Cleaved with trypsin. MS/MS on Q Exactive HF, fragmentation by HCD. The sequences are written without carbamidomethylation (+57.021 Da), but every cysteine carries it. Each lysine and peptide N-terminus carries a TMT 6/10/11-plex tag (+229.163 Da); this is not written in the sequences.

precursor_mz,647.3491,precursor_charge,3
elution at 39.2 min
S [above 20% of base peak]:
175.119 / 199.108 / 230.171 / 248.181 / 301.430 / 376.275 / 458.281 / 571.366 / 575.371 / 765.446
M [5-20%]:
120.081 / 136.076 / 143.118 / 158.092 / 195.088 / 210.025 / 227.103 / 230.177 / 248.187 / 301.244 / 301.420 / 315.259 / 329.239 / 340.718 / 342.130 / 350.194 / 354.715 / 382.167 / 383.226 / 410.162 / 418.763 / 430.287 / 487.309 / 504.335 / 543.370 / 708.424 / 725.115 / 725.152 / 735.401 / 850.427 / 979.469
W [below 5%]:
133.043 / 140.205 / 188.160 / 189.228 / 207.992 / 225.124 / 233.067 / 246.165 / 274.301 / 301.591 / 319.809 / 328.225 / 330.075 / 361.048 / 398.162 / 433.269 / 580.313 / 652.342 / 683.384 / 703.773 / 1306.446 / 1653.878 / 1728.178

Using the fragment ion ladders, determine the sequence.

The precursor has m/z 647.3491 and charge 3+, which gives a neutral mass of 1939.025 Da.

The y-ion series, read from the C-terminus, with a start of 19.018 (water plus a proton):
y1 376.275: +357.257 = K(+229.16)
y2 504.335: +128.060 = Q
y3 575.371: +71.036 = A
y4 735.401: +160.030 = C(+57.02)
y5 850.427: +115.026 = D
y6 979.469: +129.042 = E
From: last y ion; to: whole peptide (MH+); difference: 960.56 = a gap, not read here

The b series is read from the N-terminus and starts from a proton (1.007):
b1 329.239: +328.232 = V with the terminal +229.16
b2 458.281: +129.042 = E
b3 571.366: +113.085 = L/I
b4 708.424: +137.058 = H
b5 765.446: +57.022 = G

b 765.446 plus y 979.469 differs from the neutral mass plus two protons by 196.13 = perhaps P + V (order unknown)

Together the steps give VELHG[196.13]EDCAQK, with each open stretch written as its mass. Mass does not tell L from I, so L stands for either.

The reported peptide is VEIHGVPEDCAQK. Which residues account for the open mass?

196.13 Da is VP, whose residues add up to 196.121.
The peptide's calculated mass is 1939.024 Da.

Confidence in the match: 99%
Fragment matches:
133.043 immonium C(cam)
195.088 int. HG
199.108 int. PE-CO
227.103 int. PE
230.171 intact tag
301.244 a1
329.239 b1
342.130 int. PED
354.715 b4^2
376.275 y1
383.226 b5^2
430.287 a2
458.281 b2
487.309 y2-NH3
504.335 y2
543.370 a3
571.366 b3
575.371 y3
708.424 b4
735.401 y4
765.446 b5
850.427 y5
979.469 y6